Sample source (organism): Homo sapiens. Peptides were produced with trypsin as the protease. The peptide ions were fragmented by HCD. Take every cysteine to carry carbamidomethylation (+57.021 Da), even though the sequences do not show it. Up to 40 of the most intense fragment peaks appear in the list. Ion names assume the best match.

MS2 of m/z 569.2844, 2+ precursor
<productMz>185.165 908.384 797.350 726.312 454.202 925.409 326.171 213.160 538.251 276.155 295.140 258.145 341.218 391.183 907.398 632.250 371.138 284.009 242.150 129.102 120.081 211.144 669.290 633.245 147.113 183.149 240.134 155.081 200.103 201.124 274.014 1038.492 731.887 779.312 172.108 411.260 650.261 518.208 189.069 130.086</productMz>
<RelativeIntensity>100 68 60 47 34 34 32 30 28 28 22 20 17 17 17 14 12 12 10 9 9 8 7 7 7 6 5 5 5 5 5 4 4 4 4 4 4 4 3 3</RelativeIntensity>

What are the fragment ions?
y_1 = 147.113, y_2 = 276.155, y_3 = 391.183, y_4 = 538.251, y_5 = 669.290, y_6 = 726.312, y_7 = 797.350, y_8 = 925.409, y_9 = 1038.492, b_2 = 213.160, b_3 = 341.218, y_1-H2O = 129.102, y_1-NH3 = 130.086, y_2-H2O = 258.145, y_8-H2O = 907.398, y_8-NH3 = 908.384, y_8-H2O 2+ = 454.202, a_2 = 185.165, internal QA-CO = 172.108, internal GM = 189.069, internal QA = 200.103, internal IQ = 242.150, immonium F = 120.081

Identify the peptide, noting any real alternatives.
VIQAGMFDQ[Deamidated]K
P(correct): 99%

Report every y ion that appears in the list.
y1, y2, y3, y4, y5, y6, y7, y8 and y9.

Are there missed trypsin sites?
There are none.

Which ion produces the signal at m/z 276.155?
m/z 276.155 corresponds to y_2, i.e. the last 2 residues (QK), charge 1+.